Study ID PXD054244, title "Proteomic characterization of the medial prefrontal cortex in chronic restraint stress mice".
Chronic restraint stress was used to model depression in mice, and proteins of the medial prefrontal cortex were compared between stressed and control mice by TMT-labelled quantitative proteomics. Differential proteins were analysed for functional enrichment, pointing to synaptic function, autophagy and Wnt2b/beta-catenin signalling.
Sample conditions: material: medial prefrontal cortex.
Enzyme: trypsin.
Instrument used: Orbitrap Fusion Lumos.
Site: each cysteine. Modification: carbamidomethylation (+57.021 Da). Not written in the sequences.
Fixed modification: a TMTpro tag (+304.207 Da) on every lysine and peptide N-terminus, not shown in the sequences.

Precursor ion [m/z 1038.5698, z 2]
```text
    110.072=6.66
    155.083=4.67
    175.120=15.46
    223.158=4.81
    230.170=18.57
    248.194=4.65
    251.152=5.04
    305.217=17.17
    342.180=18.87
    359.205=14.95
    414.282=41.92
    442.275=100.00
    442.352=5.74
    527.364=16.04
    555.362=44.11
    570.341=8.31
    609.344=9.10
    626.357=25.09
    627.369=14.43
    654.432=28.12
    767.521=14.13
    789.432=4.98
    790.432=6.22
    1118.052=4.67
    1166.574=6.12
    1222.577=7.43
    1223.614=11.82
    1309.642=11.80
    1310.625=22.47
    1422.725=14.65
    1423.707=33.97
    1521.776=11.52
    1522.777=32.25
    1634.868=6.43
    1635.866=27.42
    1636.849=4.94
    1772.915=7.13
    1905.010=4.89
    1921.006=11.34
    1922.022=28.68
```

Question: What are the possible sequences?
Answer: HIVLSGGSTMYPGLPSR
Conf.: near certain, 99%
Alternative assignments: nothing close

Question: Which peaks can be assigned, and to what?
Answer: imm H (110.07), internal-PG (155.08), y1 (175.12), whole tag (305.22), y3-17 (342.18), y3 (359.21), a1 (414.28), b1 (442.28), a2 (527.36), b2 (555.36), y6-17 (609.34), y6 (626.36), b3 (654.43), b4 (767.52), y7 (789.43), y12 (1222.58), y13 (1309.64), y14 (1422.73), y15 (1521.78), y16 (1634.87)

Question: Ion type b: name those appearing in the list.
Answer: b1, b2, b3 and b4.

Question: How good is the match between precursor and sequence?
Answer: Since the calculated m/z is 1038.5652, the error works out to +4.4 ppm.

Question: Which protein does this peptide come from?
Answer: Actin-related protein 2 (Actr2, P61161), residues 300 to 316.